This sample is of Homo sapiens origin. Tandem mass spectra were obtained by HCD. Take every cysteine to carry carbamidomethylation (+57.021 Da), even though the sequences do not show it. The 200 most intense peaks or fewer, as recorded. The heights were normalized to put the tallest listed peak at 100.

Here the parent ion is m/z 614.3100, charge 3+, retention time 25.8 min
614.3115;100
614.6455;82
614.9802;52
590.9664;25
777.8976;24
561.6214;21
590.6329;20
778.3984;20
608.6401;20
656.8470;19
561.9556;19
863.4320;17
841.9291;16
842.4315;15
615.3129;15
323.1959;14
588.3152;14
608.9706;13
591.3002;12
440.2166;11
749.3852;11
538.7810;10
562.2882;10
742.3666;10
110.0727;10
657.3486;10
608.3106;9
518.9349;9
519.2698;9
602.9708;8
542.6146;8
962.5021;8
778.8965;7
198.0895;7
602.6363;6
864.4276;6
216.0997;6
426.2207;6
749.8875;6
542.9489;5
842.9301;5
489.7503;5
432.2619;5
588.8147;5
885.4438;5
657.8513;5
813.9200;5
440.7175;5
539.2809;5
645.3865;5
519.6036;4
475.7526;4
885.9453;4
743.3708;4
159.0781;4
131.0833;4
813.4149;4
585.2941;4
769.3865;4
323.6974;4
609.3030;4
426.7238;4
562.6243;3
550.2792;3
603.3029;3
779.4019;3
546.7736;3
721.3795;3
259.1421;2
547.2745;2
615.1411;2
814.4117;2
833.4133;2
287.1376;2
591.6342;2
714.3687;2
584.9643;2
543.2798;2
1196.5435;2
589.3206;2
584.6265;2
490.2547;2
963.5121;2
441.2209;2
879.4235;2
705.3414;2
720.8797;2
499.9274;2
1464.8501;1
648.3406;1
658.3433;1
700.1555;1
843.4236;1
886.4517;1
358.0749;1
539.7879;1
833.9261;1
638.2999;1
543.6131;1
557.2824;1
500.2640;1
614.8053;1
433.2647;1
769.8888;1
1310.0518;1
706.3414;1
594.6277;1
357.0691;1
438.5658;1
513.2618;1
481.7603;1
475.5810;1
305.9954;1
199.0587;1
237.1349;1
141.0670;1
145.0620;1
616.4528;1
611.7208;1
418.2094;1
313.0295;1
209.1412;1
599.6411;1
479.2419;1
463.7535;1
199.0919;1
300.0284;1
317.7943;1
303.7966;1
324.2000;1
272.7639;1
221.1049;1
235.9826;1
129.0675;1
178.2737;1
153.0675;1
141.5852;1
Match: ASGAGGQHVN[Deamidated]TTDSAVRIV
Match confidence: good, 95%
Calculated monoisotopic mass: 1839.9075 Da
Precursor error: +0.4 ppm
Bonds covered: 9 of 18
Observed mass: 1839.908 Da
Stretches of unproven order: N10-V19
Explained peaks:
m/z 538.78: y10 2+
m/z 588.32: y11 2+
m/z 656.85: y12 2+
m/z 720.88: y13 2+
m/z 749.39: y14 2+
m/z 777.90: y15 2+
m/z 813.41: y16 2+
m/z 542.61: y16 3+
m/z 841.93: y17 2+
m/z 561.62: y17 3+
m/z 885.44: y18 2+
m/z 590.63: y18 3+
m/z 159.08: b2
m/z 216.10: b3
m/z 287.14: b4
m/z 648.34: y12-NH3 2+
m/z 769.39: y15-NH3 2+
m/z 833.41: y17-NH3 2+
m/z 141.07: b2-H2O
m/z 198.09: b3-H2O
m/z 131.08: a2
m/z 259.14: a4
m/z 608.31: precursor-H2O 3+
m/z 608.64: precursor-NH3 3+
m/z 614.31: precursor 3+
m/z 129.07: internal GA
m/z 145.06: internal SG
m/z 209.14: internal HV-CO
m/z 237.13: internal HV
m/z 110.07: imm. H
m/z 199.09: b3-H2O 13C
m/z 539.28: y10 2+ 13C
m/z 542.95: y16 3+ 13C
m/z 543.28: y16 3+ 13C2
m/z 543.61: y16 3+ 13C3
m/z 561.96: y17 3+ 13C
m/z 562.29: y17 3+ 13C2
m/z 562.62: y17 3+ 13C3
m/z 588.81: y11 2+ 13C
m/z 589.32: y11 2+ 13C2
m/z 590.97: y18 3+ 13C
m/z 591.30: y18 3+ 13C2
m/z 591.63: y18 3+ 13C3
m/z 608.97: precursor-NH3 3+ 13C
m/z 609.30: precursor-NH3 3+ 13C2
m/z 614.65: precursor 3+ 13C
m/z 614.98: precursor 3+ 13C2
m/z 615.31: precursor 3+ 13C3
m/z 657.35: y12 2+ 13C
m/z 657.85: y12 2+ 13C2
m/z 749.89: y14 2+ 13C
m/z 769.89: y15-NH3 2+ 13C
m/z 778.40: y15 2+ 13C
m/z 778.90: y15 2+ 13C2
m/z 779.40: y15 2+ 13C3
m/z 813.92: y16 2+ 13C
m/z 842.43: y17 2+ 13C
m/z 842.93: y17 2+ 13C2
m/z 885.95: y18 2+ 13C
m/z 886.45: y18 2+ 13C2